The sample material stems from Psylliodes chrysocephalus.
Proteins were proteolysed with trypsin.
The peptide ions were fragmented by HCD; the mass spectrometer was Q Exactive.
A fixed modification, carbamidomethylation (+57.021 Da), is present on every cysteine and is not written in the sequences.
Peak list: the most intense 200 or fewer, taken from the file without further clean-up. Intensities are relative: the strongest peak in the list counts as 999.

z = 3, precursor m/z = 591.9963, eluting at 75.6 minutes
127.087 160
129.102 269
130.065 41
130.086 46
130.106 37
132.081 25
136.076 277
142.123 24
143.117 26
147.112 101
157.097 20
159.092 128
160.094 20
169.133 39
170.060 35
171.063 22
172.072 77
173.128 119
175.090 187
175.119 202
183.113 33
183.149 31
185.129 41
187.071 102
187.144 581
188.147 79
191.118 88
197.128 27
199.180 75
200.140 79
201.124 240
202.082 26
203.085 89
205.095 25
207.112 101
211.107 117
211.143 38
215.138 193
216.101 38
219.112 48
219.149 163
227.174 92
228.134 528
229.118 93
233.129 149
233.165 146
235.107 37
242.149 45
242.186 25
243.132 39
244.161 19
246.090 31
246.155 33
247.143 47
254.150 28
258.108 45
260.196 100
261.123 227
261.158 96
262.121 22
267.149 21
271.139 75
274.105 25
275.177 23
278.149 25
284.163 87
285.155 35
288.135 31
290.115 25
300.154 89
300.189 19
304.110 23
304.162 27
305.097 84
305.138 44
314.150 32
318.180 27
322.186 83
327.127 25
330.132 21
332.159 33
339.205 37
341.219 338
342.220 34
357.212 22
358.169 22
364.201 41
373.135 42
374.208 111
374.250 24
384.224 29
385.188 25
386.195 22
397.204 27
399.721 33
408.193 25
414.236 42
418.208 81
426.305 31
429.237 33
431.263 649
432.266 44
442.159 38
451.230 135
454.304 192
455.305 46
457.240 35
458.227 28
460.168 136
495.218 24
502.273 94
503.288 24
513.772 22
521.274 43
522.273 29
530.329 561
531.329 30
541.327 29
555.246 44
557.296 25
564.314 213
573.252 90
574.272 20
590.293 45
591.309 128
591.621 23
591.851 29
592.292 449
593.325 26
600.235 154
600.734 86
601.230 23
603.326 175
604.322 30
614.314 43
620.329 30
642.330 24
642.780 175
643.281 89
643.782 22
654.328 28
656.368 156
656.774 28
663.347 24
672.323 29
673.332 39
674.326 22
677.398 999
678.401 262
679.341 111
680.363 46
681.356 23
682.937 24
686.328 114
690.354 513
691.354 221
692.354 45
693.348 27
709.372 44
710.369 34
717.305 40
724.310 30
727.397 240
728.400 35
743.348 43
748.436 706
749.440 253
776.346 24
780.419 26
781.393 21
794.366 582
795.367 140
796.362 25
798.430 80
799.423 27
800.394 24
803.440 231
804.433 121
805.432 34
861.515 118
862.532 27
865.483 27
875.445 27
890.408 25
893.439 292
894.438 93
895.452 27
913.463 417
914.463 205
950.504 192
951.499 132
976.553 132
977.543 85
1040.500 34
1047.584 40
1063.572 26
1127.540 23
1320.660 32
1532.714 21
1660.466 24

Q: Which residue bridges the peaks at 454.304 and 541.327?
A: The residue matching the gap of 87.023 is serine (S), residue mass 87.032.

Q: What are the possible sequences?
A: VQLLSDAADLAFVGNLK (confidence 0.99)

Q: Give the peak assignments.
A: y6 at 677.40, y7 at 748.44, y4 at 431.26, y5 at 530.33, b2 at 228.13, b9 at 913.46, b3 at 341.22, y1-H2O at 129.10, y6 isotope at 678.40, y7 isotope at 749.44, b7 at 727.40, b9 isotope at 914.46, b4 at 454.30, b6 at 656.37, y9 at 976.55, y8 at 861.52, b2-NH3 at 211.11, y1 at 147.11, y2 at 260.20, internal-ADL at 300.15, internal-FVGN at 418.21, b8 at 798.43, a2 at 200.14, internal-VGN at 271.14, y1-NH3 at 130.09, b4 isotope at 455.31, internal-DAA at 258.11, y4 isotope at 432.27, y4-NH3 at 414.24, internal-DAAD at 373.14, y10 at 1047.58, y6++ at 339.21, y1-H2O isotope at 130.11, b7 isotope at 728.40, internal-GNL at 285.16, b3 isotope at 342.22, internal-LLSD at 429.24, y13 at 1320.66, a4 at 426.31, y5 isotope at 531.33, internal-VGNL at 384.22, b5 at 541.33, internal-AFV at 318.18, b8-H2O at 780.42, y2-H2O at 242.19, internal-SDA at 274.11, y3-NH3 at 357.21

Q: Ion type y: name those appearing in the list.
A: y1, y2, y4, y5, y6, y7, y8, y9, y10 and y13.

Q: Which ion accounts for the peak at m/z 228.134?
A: The peak at m/z 228.134 is assigned to b2, which represents the first 2 residues (VQ), charge 1+.

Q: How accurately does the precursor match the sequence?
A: m/z calculated: 591.9964. Resulting error: -0.1 ppm.

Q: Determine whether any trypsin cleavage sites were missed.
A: Missed cleavages: none.